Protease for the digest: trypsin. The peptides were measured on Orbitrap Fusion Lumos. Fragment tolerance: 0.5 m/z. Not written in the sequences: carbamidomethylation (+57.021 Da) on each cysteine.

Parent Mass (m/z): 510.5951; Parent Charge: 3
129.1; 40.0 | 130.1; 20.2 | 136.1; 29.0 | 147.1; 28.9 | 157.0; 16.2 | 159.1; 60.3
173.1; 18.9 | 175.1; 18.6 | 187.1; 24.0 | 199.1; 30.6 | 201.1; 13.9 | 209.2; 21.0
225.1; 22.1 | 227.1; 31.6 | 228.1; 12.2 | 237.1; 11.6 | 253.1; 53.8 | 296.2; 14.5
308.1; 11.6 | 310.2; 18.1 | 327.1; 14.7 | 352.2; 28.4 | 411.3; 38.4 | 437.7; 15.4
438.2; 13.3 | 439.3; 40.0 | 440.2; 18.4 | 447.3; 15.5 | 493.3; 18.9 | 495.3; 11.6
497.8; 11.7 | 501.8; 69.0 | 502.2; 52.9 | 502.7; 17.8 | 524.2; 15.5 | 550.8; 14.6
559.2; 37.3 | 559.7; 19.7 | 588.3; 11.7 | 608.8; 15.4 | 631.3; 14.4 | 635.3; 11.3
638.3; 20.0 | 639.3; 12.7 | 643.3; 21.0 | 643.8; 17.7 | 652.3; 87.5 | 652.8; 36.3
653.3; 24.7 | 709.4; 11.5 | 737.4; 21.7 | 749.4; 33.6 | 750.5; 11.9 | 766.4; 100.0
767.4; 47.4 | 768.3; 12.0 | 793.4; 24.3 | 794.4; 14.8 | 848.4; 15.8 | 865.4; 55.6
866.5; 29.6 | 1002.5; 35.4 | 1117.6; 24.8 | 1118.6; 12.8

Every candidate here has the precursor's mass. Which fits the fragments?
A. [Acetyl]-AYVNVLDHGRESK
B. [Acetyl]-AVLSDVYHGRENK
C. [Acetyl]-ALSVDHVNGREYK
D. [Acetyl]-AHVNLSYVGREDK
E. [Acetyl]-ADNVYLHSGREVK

Candidate C: [Acetyl]-ALSVDHVNGREYK.

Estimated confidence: 99%
Marked peaks: y1-H2O 129.1; imm(Y) 136.1; y1 147.1; a2 199.1; b2-H2O 209.2; b2 227.1; b3-H2O 296.2; y2 310.2; y3 439.3; y8^2 501.8; y9^2 559.2; y10^2 608.8; y5-NH3 635.3; y5 652.3; y11^2 652.8; y12^2 709.4; y6 766.4; y6 M+1 767.4; y7-NH3 848.4; y7 865.4; y7 M+1 866.5; y8 1002.5; y9 1117.6; y9 M+1 1118.6